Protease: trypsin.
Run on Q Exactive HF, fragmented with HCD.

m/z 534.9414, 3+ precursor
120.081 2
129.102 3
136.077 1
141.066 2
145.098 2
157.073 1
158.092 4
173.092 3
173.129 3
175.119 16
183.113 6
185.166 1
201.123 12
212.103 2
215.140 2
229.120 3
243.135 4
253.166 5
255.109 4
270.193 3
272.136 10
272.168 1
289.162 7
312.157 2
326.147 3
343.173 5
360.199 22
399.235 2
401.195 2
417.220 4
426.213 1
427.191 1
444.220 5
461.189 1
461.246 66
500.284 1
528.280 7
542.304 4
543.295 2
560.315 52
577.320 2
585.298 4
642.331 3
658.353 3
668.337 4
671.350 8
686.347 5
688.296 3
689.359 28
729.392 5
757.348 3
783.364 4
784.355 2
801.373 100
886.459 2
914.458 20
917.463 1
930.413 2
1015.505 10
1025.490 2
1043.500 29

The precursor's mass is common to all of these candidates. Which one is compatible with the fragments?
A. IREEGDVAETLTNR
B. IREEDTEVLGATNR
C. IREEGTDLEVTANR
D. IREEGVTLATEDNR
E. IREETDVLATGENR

Option C.

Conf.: high
Matched peaks: {"145.098": "internal TA-28", "158.092": "y1-17", "173.092": "internal TA", "173.129": "internal VT-28", "175.119": "y1", "183.113": "internal VT-18", "201.123": "internal VT", "215.140": "internal LE-28", "229.120": "internal DL", "243.135": "internal LE", "253.166": "b2-17", "270.193": "b2", "272.136": "y2-17", "289.162": "y2", "343.173": "y3-17", "360.199": "y3", "399.235": "b3", "401.195": "b7^2", "444.220": "y4-17", "461.246": "y4", "500.284": "a4", "528.280": "b4", "542.304": "y5-18", "560.315": "y5", "585.298": "b5", "658.353": "a6", "668.337": "b6-18", "671.350": "y6-18", "686.347": "b6", "689.359": "y6", "783.364": "b7-18", "801.373": "b7", "886.459": "a8", "914.458": "b8", "917.463": "y8", "1015.505": "a9", "1025.490": "b9-18", "1043.500": "b9"}